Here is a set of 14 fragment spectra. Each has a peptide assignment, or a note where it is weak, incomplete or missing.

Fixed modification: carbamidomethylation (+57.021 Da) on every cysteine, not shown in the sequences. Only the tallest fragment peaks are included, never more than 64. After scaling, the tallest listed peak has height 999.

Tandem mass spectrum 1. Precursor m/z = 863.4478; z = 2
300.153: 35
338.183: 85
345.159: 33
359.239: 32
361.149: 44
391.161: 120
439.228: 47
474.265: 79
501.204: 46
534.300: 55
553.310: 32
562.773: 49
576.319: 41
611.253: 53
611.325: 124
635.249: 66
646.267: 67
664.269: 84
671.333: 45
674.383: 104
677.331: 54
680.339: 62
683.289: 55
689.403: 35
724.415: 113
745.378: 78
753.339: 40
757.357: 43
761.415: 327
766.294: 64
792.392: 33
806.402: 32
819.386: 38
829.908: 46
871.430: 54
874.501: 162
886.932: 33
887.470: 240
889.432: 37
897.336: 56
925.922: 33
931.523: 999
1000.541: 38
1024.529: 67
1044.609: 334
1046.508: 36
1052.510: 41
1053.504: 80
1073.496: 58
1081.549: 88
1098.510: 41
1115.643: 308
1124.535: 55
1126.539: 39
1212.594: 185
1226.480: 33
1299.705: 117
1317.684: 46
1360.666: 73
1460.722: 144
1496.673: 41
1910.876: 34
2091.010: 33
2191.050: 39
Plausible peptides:
- GYTSW(ox)AIGLSVTDLAR (0.75)
What each peak is: {"DLA internal": 300.153, "y3+": 359.239, "SW(ox)A internal": 361.149, "b4-H2O+": 391.161, "y4+": 474.265, "b5+": 611.253, "b6-H2O+": 664.269, "y6+": 674.383, "y7+": 761.415, "y8+": 874.501, "y9+": 931.523, "y10+": 1044.609, "b10+": 1052.510, "y11+": 1115.643, "y12-H2O+": 1299.705}

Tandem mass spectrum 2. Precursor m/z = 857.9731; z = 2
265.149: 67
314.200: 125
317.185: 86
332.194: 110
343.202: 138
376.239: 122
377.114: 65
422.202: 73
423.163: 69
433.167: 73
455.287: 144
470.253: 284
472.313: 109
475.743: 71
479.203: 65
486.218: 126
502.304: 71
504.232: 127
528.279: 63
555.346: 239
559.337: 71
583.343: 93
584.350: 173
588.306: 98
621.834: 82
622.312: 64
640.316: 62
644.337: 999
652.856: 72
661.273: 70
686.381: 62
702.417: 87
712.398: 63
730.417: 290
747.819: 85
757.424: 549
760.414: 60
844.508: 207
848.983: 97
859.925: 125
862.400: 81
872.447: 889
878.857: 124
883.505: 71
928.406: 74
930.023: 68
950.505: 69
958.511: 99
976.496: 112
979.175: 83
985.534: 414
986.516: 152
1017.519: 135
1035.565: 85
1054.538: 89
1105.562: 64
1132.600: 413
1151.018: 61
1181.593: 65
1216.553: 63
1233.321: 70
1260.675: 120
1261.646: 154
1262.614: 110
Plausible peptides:
- LDILQFLDIGPDVTR (0.90)
What each peak is: {"b4+": 455.287, "ILQF internal": 502.304, "b5+": 583.343, "y11-H2O++": 621.834, "y11-NH3++": 622.312, "y6+": 644.337, "a6+": 702.417, "b6-H2O+": 712.398, "b6+": 730.417, "y7+": 757.424, "precursor-H2O++": 848.983, "y8+": 872.447, "b8+": 958.511, "y9+": 985.534, "y10+": 1132.600, "y11+": 1260.675}

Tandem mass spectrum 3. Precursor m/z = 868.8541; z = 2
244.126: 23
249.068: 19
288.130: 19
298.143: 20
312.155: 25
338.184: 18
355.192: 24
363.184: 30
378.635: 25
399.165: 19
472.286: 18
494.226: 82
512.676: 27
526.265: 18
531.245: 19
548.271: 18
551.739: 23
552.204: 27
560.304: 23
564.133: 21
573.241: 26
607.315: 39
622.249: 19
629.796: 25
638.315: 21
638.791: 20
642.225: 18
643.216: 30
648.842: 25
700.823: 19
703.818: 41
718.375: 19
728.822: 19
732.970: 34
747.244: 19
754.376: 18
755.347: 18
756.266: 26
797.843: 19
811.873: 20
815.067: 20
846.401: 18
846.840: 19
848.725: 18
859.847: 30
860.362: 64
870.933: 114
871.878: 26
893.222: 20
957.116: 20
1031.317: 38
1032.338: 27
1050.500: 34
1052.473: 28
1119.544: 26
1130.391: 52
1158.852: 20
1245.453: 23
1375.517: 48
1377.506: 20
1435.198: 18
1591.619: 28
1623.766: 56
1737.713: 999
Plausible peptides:
- M(ox)FS(-h2o)DYNCDVLMTDK (0.20)
- M(ox)FSD(-h2o)YNCDVLMTDK (0.15)
What each peak is, assuming the first: {"y2-H2O+": 244.126, "y3+": 363.184, "y4+": 494.226, "y5+": 607.315, "b5+": 642.225, "b6+": 756.266, "precursor-H2O++": 859.847, "b8+": 1031.317, "b9+": 1130.391}

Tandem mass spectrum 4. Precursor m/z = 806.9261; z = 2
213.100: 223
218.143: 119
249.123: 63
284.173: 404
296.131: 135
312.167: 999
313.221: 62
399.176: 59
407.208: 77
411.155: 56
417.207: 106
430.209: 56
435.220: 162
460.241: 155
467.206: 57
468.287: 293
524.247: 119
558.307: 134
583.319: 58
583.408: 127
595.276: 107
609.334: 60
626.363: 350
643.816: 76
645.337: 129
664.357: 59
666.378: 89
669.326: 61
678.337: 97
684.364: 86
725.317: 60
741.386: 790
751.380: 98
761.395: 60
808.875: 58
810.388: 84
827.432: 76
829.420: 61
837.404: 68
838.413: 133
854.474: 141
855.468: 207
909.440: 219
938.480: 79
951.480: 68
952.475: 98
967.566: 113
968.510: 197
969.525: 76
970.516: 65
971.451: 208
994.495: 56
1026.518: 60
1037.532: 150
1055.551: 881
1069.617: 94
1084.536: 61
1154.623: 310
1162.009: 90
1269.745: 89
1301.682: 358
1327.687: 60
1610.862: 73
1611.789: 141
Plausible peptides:
- (+26)-VWFVSNIDGTHIAK (0.85)
What each peak is: {"a2+": 284.173, "b2+": 312.167, "y3-H2O+": 313.221, "y4+": 468.287, "b4+": 558.307, "y6-NH3+": 609.334, "y6+": 626.363, "b5+": 645.337, "y7+": 741.386, "y8+": 854.474, "y9-NH3+": 951.480, "y9+": 968.510, "b9-H2O+": 1026.518, "y10-H2O+": 1037.532, "y10+": 1055.551, "y11+": 1154.623, "y12+": 1301.682}

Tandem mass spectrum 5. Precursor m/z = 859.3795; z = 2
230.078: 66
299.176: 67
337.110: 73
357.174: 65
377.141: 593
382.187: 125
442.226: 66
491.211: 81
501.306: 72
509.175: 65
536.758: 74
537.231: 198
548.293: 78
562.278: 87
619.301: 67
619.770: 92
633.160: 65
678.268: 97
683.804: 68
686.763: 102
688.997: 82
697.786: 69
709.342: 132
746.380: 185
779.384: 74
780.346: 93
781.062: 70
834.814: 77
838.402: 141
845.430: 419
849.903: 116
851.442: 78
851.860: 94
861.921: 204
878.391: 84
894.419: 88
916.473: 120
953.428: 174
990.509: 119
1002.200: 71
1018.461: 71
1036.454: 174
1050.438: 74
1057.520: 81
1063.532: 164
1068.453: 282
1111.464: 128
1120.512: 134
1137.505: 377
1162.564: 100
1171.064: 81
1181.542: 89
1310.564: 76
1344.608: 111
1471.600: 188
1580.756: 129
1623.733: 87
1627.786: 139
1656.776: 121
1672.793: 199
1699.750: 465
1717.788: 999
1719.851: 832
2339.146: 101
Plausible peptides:
- SSAQYIDEN(deam)CFNLR (0.80)
What each peak is: {"b5+": 537.231, "y7+": 953.428, "y8-H2O+": 1050.438, "y8+": 1068.453, "y9+": 1181.542, "y10+": 1344.608}

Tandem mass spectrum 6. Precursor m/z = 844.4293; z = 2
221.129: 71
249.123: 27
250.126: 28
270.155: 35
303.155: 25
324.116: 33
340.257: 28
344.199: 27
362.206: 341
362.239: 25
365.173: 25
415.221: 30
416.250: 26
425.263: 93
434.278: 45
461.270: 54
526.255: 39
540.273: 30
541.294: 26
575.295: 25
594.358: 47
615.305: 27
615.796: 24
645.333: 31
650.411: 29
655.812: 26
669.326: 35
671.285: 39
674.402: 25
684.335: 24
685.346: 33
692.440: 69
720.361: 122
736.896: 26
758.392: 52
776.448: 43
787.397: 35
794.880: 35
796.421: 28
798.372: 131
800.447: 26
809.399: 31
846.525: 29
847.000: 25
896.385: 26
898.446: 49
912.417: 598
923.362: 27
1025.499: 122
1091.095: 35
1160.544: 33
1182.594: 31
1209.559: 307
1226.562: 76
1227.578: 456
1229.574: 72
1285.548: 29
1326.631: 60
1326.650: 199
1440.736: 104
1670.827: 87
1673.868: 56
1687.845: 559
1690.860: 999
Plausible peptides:
- TFLVW(ox)INEEDHLR (0.90)
What each peak is: {"a2+": 221.129, "b2+": 249.123, "b3-H2O+": 344.199, "b3+": 362.206, "y3+": 425.263, "b4+": 461.270, "b5-H2O+": 645.333, "y5+": 669.326, "y11++": 720.361, "b6+": 776.448, "y6+": 798.372, "y7+": 912.417, "y8+": 1025.499, "y9-H2O+": 1209.559, "y9+": 1227.578, "y10+": 1326.650, "precursor+": 1687.845}

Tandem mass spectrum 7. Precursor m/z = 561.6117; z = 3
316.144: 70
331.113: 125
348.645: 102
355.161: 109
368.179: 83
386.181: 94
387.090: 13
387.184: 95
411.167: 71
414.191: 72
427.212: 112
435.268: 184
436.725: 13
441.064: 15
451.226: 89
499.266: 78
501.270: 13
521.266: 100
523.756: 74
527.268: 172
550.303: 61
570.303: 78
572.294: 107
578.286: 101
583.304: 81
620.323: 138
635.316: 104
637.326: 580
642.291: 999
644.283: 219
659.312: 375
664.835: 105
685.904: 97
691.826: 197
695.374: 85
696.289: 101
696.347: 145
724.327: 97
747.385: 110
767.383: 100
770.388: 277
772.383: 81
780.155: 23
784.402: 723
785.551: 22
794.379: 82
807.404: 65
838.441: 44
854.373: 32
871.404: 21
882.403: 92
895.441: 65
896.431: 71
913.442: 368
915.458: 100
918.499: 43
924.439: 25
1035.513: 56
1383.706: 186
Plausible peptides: no confident match

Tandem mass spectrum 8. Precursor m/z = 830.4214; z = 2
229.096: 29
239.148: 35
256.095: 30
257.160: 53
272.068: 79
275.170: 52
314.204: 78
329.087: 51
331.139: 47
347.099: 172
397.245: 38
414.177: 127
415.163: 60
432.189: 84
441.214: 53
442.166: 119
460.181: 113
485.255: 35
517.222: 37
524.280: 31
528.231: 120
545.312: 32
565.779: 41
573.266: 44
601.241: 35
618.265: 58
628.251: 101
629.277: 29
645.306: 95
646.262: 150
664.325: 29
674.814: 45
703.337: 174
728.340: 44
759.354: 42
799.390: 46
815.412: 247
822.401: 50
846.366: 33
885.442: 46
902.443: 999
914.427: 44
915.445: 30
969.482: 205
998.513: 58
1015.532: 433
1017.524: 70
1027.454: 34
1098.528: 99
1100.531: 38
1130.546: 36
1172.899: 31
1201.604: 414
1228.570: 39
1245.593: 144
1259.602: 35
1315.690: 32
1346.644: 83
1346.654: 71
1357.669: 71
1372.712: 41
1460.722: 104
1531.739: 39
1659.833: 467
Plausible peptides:
- SLITFEGGSMIQVQK + a sodium ion in place of a proton (+21.982 Da) (site open) (0.40)
What each peak is: {"y2-H2O+": 257.160, "y2+": 275.170, "b3+": 314.204, "b4-H2O+": 397.245, "b9+": 914.427, "b10-H2O+": 1027.454, "y10+": 1098.528, "y11-NH3+": 1228.570, "y11+": 1245.593, "y12+": 1346.644, "precursor+": 1659.833}

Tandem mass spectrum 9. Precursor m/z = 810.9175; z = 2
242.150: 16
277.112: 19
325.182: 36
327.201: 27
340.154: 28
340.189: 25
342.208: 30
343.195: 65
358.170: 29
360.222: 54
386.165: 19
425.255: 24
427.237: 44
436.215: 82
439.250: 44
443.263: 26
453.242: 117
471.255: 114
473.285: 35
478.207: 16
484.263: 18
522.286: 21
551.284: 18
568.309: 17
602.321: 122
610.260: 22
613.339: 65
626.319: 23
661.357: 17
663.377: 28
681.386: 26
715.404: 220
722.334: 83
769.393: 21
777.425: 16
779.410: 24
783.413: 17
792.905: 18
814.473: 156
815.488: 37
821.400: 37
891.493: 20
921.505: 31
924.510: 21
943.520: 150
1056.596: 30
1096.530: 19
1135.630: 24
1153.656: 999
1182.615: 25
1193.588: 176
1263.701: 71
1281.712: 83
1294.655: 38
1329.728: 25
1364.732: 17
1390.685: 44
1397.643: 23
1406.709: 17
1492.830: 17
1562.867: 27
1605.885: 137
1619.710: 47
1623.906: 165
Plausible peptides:
- IVNTPFQVLMN(deam)SEK (0.45)
What each peak is: {"b3+": 327.201, "y4+": 478.207, "y6+": 722.334, "b7-NH3+": 783.413, "y7+": 821.400, "y9+": 1096.530, "y10+": 1193.588, "y11+": 1294.655, "y12-H2O+": 1390.685}

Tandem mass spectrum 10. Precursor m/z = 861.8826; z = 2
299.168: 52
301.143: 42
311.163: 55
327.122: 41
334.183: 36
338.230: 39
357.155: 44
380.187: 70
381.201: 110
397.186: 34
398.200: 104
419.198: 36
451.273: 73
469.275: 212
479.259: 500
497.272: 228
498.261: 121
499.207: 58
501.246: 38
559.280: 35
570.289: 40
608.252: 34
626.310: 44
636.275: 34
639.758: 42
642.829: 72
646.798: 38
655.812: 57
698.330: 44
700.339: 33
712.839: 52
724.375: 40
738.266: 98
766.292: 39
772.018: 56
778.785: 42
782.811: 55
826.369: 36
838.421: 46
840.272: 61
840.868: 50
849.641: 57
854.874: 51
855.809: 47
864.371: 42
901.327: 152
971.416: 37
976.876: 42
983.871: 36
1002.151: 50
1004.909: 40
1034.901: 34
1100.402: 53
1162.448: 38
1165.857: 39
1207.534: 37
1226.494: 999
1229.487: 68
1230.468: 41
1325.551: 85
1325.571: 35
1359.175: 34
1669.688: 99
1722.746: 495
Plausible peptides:
- PVNSVPEVYCCGGER (0.75)
What each peak is: {"b4+": 398.200, "a5+": 469.275, "b5-H2O+": 479.259, "b5+": 497.272, "y6+": 738.266, "y7+": 901.327, "y10+": 1226.494, "y11+": 1325.571}

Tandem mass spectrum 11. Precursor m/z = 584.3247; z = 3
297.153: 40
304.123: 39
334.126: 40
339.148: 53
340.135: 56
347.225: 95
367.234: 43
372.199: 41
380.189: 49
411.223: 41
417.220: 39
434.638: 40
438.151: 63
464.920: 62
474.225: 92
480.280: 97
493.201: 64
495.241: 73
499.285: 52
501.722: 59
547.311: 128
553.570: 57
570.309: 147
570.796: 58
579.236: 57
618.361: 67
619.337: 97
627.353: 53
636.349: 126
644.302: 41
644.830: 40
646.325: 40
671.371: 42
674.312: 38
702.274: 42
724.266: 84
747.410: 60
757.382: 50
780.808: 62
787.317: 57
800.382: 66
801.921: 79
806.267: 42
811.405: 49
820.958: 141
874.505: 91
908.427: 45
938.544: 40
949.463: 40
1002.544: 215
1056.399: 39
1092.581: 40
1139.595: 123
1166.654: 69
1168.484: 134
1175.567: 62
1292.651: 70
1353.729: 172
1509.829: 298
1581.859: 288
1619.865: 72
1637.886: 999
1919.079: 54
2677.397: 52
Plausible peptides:
- IGAGVTLHEALAAAESLK (0.90)
What each peak is: {"y3+": 347.225, "LHE internal": 380.189, "b6+": 499.285, "y5+": 547.311, "y11++": 570.309, "y7-H2O+": 671.371, "y10+": 1002.544, "y11+": 1139.595, "y13+": 1353.729, "y15+": 1509.829, "y17-H2O+": 1619.865, "y17+": 1637.886}

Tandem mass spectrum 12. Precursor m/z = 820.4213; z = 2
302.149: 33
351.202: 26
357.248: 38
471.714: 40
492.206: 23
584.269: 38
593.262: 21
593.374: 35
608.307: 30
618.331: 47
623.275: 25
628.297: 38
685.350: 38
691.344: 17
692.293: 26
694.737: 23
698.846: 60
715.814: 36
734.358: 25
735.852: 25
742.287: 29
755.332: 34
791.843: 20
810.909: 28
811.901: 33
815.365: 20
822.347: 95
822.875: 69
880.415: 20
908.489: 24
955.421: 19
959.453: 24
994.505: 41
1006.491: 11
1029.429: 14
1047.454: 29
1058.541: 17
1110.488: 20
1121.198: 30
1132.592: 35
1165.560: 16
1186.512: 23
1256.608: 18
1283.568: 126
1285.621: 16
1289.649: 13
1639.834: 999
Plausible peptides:
- PGPVSAHSPCGHVLPK (0.70)
What each peak is: {"b4+": 351.202, "y3+": 357.248, "y5+": 593.374, "b14++": 698.846, "precursor-NH3++": 811.901, "y9+": 994.505, "b11+": 1047.454, "b13+": 1283.568, "y12+": 1289.649, "precursor+": 1639.834}

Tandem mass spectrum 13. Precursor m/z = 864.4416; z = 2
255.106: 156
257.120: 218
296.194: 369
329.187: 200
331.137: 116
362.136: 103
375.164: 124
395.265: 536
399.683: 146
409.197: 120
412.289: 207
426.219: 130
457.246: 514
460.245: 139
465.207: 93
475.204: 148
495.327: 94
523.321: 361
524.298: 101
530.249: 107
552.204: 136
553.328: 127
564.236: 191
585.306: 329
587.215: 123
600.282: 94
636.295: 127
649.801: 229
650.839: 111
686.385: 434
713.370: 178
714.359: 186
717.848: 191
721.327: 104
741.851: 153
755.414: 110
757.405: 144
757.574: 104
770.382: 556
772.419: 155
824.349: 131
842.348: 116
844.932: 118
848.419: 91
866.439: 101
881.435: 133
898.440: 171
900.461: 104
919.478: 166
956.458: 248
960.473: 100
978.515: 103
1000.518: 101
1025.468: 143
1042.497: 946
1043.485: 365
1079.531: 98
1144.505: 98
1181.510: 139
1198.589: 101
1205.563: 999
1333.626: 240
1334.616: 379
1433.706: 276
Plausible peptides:
- (+26)-VAVVQYSGQGQQQPGR (0.90)
What each peak is: {"b3+": 296.194, "y3+": 329.187, "b4+": 395.265, "y4+": 457.246, "a5+": 495.327, "b5+": 523.321, "y5+": 585.306, "b6+": 686.385, "y6+": 713.370, "b7-H2O+": 755.414, "y7+": 770.382, "y8-NH3+": 881.435, "y8+": 898.440, "y10-NH3+": 1025.468, "y10+": 1042.497, "y11+": 1205.563, "y12+": 1333.626}

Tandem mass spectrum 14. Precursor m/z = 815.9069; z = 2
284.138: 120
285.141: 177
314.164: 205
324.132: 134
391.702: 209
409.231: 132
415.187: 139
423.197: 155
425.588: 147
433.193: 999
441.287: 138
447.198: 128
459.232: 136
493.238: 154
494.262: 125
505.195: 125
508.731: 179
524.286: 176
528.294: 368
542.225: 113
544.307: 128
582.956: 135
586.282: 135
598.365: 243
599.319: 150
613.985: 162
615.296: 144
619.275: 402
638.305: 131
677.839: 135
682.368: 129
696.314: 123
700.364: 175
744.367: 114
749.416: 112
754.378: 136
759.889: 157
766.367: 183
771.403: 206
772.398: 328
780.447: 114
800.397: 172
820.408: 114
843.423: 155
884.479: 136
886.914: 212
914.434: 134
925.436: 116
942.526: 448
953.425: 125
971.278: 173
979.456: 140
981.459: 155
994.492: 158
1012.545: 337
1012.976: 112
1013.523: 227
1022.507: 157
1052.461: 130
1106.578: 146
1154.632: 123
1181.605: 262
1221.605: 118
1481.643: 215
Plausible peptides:
- IVSGQSAQLGAWPWM (0.80)
What each peak is: {"y3+": 433.193, "y4+": 619.275, "b8-NH3+": 754.378, "b8+": 771.403, "b9+": 884.479, "b11+": 1012.545, "b12-NH3+": 1181.605}

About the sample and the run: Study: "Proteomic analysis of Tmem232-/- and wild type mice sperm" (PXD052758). Source species: Mus musculus. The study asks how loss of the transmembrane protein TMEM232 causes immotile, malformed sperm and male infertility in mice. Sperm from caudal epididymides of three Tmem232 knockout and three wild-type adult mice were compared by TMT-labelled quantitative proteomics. Protease used: trypsin. For these measurements the instrument was timsTOF Pro. Where isotope peaks gave a fragment's charge, it was converted to its singly charged m/z.